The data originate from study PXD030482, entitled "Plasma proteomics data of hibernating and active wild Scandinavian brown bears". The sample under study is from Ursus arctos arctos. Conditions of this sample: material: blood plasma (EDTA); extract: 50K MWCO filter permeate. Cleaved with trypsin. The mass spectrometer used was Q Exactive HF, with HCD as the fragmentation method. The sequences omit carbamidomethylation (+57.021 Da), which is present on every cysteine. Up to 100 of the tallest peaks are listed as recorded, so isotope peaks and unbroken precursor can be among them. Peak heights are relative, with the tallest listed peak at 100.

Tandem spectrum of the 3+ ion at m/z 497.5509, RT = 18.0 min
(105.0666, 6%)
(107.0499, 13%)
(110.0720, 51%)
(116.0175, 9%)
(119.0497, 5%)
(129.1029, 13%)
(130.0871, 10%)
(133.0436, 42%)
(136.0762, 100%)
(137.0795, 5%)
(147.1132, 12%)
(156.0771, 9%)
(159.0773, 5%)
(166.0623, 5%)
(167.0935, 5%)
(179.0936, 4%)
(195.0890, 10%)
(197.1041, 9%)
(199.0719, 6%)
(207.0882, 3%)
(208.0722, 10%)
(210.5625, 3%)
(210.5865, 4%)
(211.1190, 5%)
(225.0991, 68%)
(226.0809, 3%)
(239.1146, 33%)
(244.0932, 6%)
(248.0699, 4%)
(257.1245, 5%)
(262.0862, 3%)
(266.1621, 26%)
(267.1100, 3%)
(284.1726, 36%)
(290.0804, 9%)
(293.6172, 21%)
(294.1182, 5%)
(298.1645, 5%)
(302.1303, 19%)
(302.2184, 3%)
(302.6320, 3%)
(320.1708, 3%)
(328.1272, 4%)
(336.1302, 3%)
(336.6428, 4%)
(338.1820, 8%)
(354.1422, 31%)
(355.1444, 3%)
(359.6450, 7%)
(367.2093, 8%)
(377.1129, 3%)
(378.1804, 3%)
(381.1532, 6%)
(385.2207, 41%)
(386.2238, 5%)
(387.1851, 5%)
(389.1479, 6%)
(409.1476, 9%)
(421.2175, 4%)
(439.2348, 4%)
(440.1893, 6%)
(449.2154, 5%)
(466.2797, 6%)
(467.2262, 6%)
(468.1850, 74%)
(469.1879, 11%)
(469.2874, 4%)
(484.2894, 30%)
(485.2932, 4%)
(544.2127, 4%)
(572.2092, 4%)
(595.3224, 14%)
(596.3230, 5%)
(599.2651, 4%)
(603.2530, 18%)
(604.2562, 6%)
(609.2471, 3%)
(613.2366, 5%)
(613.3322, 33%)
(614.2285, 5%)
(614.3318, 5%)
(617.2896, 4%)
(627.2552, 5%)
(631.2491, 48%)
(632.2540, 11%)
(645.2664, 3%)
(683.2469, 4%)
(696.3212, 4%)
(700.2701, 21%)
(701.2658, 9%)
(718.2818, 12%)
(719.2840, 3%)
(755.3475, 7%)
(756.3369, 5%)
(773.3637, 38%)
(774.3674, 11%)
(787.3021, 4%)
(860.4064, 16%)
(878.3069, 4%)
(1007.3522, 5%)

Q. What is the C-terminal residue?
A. The residue is lysine (K).

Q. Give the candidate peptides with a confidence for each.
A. SHENYSCEVTHK
Est. probability: 0.99
Other candidates: none in contention

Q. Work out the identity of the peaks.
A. 136.0762 is imm. Y, 468.1850 is b4, 225.0991 is b2, 110.0720 is imm. H, 631.2491 is b5, 133.0436 is imm. C(cam), 385.2207 is y3, 773.3637 is y6, 284.1726 is y2, 613.3322 is y5, 239.1146 is int. TH, 354.1422 is b3, 484.2894 is y4, 266.1621 is y2-H2O, 700.2701 is b6-H2O, 603.2530 is a5, 595.3224 is y5-H2O, 129.1029 is y1-H2O, 718.2818 is b6, 147.1132 is y1, 469.1879 is b4 iso1, 774.3674 is y6 iso1, 632.2540 is b5 iso1, 130.0871 is y1-NH3, 197.1041 is a2, 290.0804 is int. CE, 367.2093 is y3-H2O, 338.1820 is int. VTH, 755.3475 is y6-H2O, 359.6450 is b6++, 440.1893 is a4, 466.2797 is y4-H2O, 467.2262 is int. EVTH, 244.0932 is int. EN, 381.1532 is int. HEN, 604.2562 is a5 iso1, 389.1479 is int. CEV, 614.2285 is b5-NH3, 137.0795 is imm. Y iso1, 387.1851 is y6++, 613.2366 is b5-H2O, 614.3318 is y5 iso1, 756.3369 is y6-NH3, 211.1190 is int. TH-CO, 1007.3522 is b8, 298.1645 is y5-H2O++, 596.3230 is y5-H2O iso1, 386.2238 is y3 iso1, 248.0699 is int. SC, 485.2932 is y4 iso1, 878.3069 is b7, 544.2127 is int. HENY, 355.1444 is b3 iso1, 267.1100 is int. HE, 207.0882 is b2-H2O, 378.1804 is y6-H2O++, 719.2840 is b6 iso1, 262.0862 is int. CE-CO, 226.0809 is b4-NH3++, 320.1708 is int. VTH-H2O, 377.1129 is int. SCE, 336.1302 is b3-H2O

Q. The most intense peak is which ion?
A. The ion imm. Y gives the peak at m/z 136.0762; it corresponds to the immonium ion of tyrosine.

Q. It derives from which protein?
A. Immunoglobulin kappa constant (IGKC, A0A452S7L6, Ursus americanus), residues 94 to 105; number of other genes with the same peptide: 1.